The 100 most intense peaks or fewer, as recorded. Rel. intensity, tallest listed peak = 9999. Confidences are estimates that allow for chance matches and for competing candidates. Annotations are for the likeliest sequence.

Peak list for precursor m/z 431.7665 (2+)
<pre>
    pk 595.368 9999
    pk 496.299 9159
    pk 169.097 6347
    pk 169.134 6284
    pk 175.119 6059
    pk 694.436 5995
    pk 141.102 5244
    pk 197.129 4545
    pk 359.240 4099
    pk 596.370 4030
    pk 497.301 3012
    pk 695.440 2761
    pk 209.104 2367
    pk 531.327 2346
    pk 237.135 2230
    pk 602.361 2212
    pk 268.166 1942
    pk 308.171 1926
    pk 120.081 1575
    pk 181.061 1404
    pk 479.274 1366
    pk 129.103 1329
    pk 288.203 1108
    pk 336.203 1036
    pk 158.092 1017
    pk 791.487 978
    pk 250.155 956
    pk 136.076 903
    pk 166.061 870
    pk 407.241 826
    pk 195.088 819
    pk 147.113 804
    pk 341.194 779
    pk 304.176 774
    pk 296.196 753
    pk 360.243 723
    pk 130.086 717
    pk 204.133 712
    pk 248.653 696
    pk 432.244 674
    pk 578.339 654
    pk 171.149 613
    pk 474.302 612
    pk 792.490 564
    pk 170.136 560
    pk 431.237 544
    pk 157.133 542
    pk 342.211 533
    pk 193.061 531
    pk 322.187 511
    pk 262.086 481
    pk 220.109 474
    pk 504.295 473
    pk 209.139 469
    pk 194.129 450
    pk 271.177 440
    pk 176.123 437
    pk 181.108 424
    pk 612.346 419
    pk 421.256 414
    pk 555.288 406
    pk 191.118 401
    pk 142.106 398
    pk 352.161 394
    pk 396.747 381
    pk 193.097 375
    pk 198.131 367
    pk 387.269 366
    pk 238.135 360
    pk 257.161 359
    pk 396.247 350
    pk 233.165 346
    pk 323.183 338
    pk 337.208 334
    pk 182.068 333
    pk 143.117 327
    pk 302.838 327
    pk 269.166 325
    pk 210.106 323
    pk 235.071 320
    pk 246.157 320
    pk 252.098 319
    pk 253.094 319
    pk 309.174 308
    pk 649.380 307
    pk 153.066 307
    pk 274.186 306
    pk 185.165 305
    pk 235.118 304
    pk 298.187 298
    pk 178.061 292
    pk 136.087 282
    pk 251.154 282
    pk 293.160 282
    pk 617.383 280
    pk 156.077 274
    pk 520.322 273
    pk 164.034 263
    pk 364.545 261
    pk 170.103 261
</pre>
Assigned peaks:
mz,ion
175.119,y1 +R
288.203,y2 +L
359.240,y3 +A
496.299,y4 +H
248.653,y4^2
595.368,y5 +V
298.187,y5^2
694.436,y6 +V
791.487,y7 +P
396.247,y7^2
169.097,b2 +AP
268.166,b3 +V
504.295,b5 +VH
158.092,y1-17
271.177,y2-17
342.211,y3-17
479.274,y4-17
578.339,y5-17
250.155,b3-18
141.102,a2
169.134,PV-28 internal
181.108,HA-28 internal
197.129,PV internal
209.104,HA internal
209.139,VH-28 internal
237.135,VH internal
296.196,PVV internal
308.171,VHA internal
322.187,HAL internal
336.203,VVH internal
407.241,VVHA internal
421.256,VHAL internal
142.106,a2 13C
170.103,b2 13C
170.136,PV-28 internal 13C
176.123,y1 13C
198.131,PV internal 13C
210.106,HA internal 13C
269.166,b3 13C
309.174,VHA internal 13C
337.208,VVH internal 13C
360.243,y3 13C
497.301,y4 13C
596.370,y5 13C
695.440,y6 13C
792.490,y7 13C
Ranked matches:
- APVVHALR | firm
Mods: none
Molecular formula: C39H67N13O9
Calculated monoisotopic mass: 861.5185 Da
Error: -0.0 ppm
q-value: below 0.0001
Protein match: Pyruvate dehydrogenase [ubiquinone] (poxB, B4F191)
Species: Proteus mirabilis
Observed mass: 861.518 Da

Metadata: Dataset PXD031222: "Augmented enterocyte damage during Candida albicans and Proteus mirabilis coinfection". Species in the dataset: Candida albicans and Proteus mirabilis HI4320. Sample conditions: strain: HI4320; medium: KBM cell culture medium; treatment: none (unconditioned medium); time: 5 h. Digestion: trypsin. Instrument | Q Exactive HF.